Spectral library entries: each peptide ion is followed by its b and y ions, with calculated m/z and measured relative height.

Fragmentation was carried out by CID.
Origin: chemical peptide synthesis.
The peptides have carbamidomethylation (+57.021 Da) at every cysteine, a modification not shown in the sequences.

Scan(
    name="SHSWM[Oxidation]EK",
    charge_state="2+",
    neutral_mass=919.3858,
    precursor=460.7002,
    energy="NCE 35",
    ms2=[(147.1128,10,"y1"),(225.0982,539,"b2"),(276.1554,30,"y2"),(312.1302,60,"b3"),(387.6474,10,"b6++"),(417.1842,210,"y6++"),(423.1908,30,"y3"),(609.2701,270,"y4"),(645.2449,30,"b5"),(696.3021,999,"y5"),(774.2875,70,"b6")]
)

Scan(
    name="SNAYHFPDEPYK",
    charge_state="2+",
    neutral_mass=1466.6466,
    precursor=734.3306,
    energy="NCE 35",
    ms2=[(273.1194,110,"b3"),(310.1761,60,"y2"),(407.2289,360,"y3"),(436.1827,30,"b4"),(448.2134,40,"y7++"),(516.7429,210,"y8++"),(536.2715,529,"y4"),(573.2416,370,"b5"),(579.7462,20,"b10++"),(598.2745,170,"y9++"),(633.7931,210,"y10++"),(651.2985,60,"y5"),(661.2778,30,"b11++"),(690.8146,60,"y11++"),(720.3100,739,"b6"),(748.3512,899,"y6"),(817.3628,20,"b7"),(895.4196,999,"y7"),(932.3897,839,"b8"),(1032.4785,689,"y8"),(1061.4323,509,"b9"),(1158.4851,20,"b10"),(1195.5419,150,"y9"),(1266.5790,40,"y10"),(1321.5483,140,"b11")]
)

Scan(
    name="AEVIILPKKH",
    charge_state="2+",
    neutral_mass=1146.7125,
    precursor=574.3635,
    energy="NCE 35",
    ms2=[(201.0870,230,"b2"),(284.1717,60,"y2"),(300.1554,410,"b3"),(368.2474,60,"y6++"),(412.2667,30,"y3"),(413.2395,350,"b4"),(424.7895,230,"y7++"),(474.3237,579,"y8++"),(509.3195,699,"y4"),(526.3235,370,"b5"),(538.8450,80,"y9++"),(622.4035,569,"y5"),(639.4076,190,"b6"),(735.4875,659,"y6"),(736.4603,200,"b7"),(848.5717,270,"y7"),(864.5553,20,"b8"),(947.6401,50,"y8"),(992.6503,999,"b9")]
)

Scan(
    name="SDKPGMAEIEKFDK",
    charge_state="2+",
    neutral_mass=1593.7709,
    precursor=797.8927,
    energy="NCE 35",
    ms2=[(262.1397,20,"y2"),(331.1612,20,"b3"),(409.2082,70,"y3"),(428.2140,20,"b4"),(485.2354,20,"b5"),(537.3031,90,"y4"),(616.2759,50,"b6"),(632.8157,210,"y11++"),(666.3457,70,"y5"),(667.3265,70,"b12++"),(687.3130,140,"b7"),(696.8632,999,"y12++"),(724.8400,440,"b13++"),(754.3767,50,"y13++"),(779.4298,100,"y6"),(816.3557,30,"b8"),(908.4724,60,"y7"),(929.4397,50,"b9"),(979.5095,140,"y8"),(1058.4823,110,"b10"),(1110.5499,60,"y9"),(1167.5714,70,"y10"),(1186.5773,70,"b11"),(1264.6241,769,"y11"),(1333.6456,30,"b12"),(1448.6726,60,"b13")]
)

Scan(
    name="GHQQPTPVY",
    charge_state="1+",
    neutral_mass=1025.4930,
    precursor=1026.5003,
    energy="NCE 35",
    ms2=[(323.1462,110,"b3"),(378.2024,150,"y3"),(451.2048,569,"b4"),(479.2500,30,"y4"),(548.2576,10,"b5"),(576.3028,330,"y5"),(649.3052,380,"b6"),(704.3614,120,"y6"),(832.4199,160,"y7"),(845.4265,999,"b8"),(969.4789,30,"y8")]
)

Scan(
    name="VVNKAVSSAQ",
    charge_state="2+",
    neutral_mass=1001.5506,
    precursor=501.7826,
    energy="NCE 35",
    ms2=[(147.0764,60,"y1"),(199.1441,100,"b2"),(218.1135,80,"y2"),(305.1456,90,"y3"),(306.1974,10,"b6++"),(313.1870,40,"b3"),(392.1776,769,"y4"),(393.2294,110,"b8++"),(402.7141,20,"y8++"),(428.7480,30,"b9++"),(441.2820,70,"b4"),(452.2484,40,"y9++"),(491.2460,70,"y5"),(512.3191,50,"b5"),(562.2831,70,"y6"),(611.3875,999,"b6"),(690.3781,50,"y7"),(698.4196,220,"b7"),(785.4516,100,"b8"),(804.4210,440,"y8"),(856.4887,380,"b9"),(903.4894,10,"y9")]
)

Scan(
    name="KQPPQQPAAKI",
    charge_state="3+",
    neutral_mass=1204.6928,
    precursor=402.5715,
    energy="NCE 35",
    ms2=[(132.1019,10,"y1"),(226.1368,10,"b4++"),(250.1656,330,"y5++"),(257.1608,140,"b2"),(260.1969,20,"y2"),(290.1661,290,"b5++"),(314.1949,80,"y6++"),(331.2340,30,"y3"),(354.2136,899,"b3"),(378.2242,10,"y7++"),(426.7505,30,"y8++"),(438.2403,20,"b8++"),(451.2664,110,"b4"),(473.7589,10,"b9++"),(475.2769,759,"y9++"),(499.3239,999,"y5"),(537.8063,100,"b10++"),(579.3250,120,"b5"),(627.3824,100,"y6"),(707.3835,110,"b6")]
)

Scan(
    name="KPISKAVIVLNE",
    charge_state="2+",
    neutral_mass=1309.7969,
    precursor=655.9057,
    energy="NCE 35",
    ms2=[(226.1550,70,"b2"),(262.1034,330,"y2"),(313.2052,30,"b6++"),(339.2391,90,"b3"),(375.1874,260,"y3"),(419.2815,70,"b8++"),(426.2711,80,"b4"),(443.2738,20,"y8++"),(468.8157,200,"b9++"),(474.2558,200,"y4"),(486.7899,20,"y9++"),(525.3577,370,"b10++"),(543.3319,50,"y10++"),(554.3661,120,"b5"),(582.3792,470,"b11++"),(587.3399,300,"y5"),(591.8583,260,"y11++"),(625.4032,180,"b6"),(686.4083,50,"y6"),(724.4716,420,"b7"),(757.4454,30,"y7"),(837.5557,749,"b8"),(885.5404,40,"y8"),(936.6241,999,"b9"),(972.5724,130,"y9"),(1049.7081,729,"b10"),(1085.6565,130,"y10"),(1163.7511,20,"b11"),(1182.7092,240,"y11")]
)

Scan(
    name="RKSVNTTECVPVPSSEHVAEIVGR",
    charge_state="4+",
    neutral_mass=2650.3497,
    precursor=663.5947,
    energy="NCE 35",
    ms2=[(232.1404,10,"y2"),(427.5580,20,"y12+++"),(440.7536,30,"y8++"),(444.2929,20,"y4"),(458.7460,30,"b8++"),(492.9317,50,"y14+++"),(525.9545,30,"y15+++"),(538.7613,60,"b9++"),(548.7909,20,"y10++"),(573.3355,20,"y5"),(579.2980,190,"y16+++"),(585.3467,20,"b5"),(588.2955,410,"b10++"),(636.8219,50,"b11++"),(640.8333,490,"y12++"),(644.3726,50,"y6"),(686.3944,40,"b6"),(690.3675,20,"y13++"),(734.8824,10,"b13++"),(738.8939,999,"y14++"),(743.4410,20,"y7"),(774.3900,10,"b21+++"),(787.4421,20,"b7"),(788.4281,100,"y15++"),(789.7252,30,"y22+++"),(868.4434,90,"y16++"),(880.4999,10,"y8"),(886.4358,20,"b16++"),(916.4847,20,"b8"),(932.9647,30,"y17++"),(1175.5837,40,"b10"),(1280.6593,20,"y12")]
)

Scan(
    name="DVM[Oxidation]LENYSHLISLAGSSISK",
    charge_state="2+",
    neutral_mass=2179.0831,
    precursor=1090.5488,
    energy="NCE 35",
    ms2=[(347.2289,20,"y3"),(362.1380,80,"b3"),(434.2609,80,"y4"),(475.2221,40,"b4"),(521.2930,70,"y5"),(578.3144,370,"y6"),(604.2647,80,"b5"),(609.7766,20,"b10++"),(649.3515,420,"y7"),(650.3670,150,"y13++"),(666.3187,30,"b11++"),(709.8347,20,"b12++"),(718.3076,50,"b6"),(731.8986,20,"y14++"),(762.4356,220,"y8"),(766.3767,30,"b13++"),(788.9201,90,"y15++"),(801.8953,50,"b14++"),(830.4060,50,"b15++"),(849.4677,999,"y9"),(853.4414,100,"y16++"),(873.9220,50,"b16++"),(881.3710,140,"b7"),(909.9835,140,"y17++"),(917.4380,30,"b17++"),(962.5517,569,"y10"),(968.4030,90,"b8"),(973.9800,50,"b18++"),(983.5012,340,"y18++"),(1017.4960,80,"b19++"),(1033.0354,420,"y19++"),(1075.6357,380,"y11"),(1105.4619,90,"b9"),(1212.6947,420,"y12"),(1218.5459,390,"b10"),(1299.7267,559,"y13"),(1331.6300,779,"b11"),(1418.6620,90,"b12"),(1462.7900,210,"y14"),(1531.7461,180,"b13"),(1576.8330,320,"y15"),(1602.7832,310,"b14"),(1659.8047,50,"b15"),(1705.8755,130,"y16"),(1746.8367,40,"b16"),(1818.9596,50,"y17"),(1833.8688,20,"b17"),(1946.9528,40,"b18")]
)